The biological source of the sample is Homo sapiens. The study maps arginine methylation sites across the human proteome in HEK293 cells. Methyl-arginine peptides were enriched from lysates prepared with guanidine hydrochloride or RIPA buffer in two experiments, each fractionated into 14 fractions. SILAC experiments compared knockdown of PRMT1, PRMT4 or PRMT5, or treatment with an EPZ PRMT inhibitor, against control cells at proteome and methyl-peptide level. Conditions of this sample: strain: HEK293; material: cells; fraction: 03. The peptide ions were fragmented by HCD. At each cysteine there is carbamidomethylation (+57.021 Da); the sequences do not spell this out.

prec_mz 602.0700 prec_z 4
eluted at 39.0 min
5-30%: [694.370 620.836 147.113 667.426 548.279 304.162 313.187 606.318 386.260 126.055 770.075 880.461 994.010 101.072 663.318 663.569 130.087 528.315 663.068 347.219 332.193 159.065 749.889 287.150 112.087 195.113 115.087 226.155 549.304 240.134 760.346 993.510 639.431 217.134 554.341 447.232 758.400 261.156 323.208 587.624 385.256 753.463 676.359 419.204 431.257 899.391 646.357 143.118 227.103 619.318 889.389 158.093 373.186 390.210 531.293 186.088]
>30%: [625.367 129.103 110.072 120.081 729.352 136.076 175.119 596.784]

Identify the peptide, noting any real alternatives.
PPPKPEPFQFGQSSQKPPVAGGK
Estimated probability: 0.95
Alternative assignments: nothing close

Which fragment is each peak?
625.367 (y7); 129.103 (y1-H2O); 120.081 (F immonium); 694.370 (y14++); 620.836 (y13++); 147.113 (y1); 313.187 (y7++); 770.075 (y22+++); 880.461 (y17++); 994.010 (y19++ 13C); 101.072 (Q immonium); 130.087 (y1-NH3); 528.315 (y6); 332.193 (y4); 749.889 (y15-NH3++); 195.113 (b2); 549.304 (int(PPKPE)); 993.510 (y19++); 758.400 (y15++); 261.156 (y3); 323.208 (int(PPK)); 753.463 (y8); 431.257 (y5); 646.357 (b6); 373.186 (int(PFQ)); 186.088 (int(AGG))

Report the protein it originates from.
Phosphorylated adapter RNA export protein (PHAX, Q9H814), residues 90 to 112.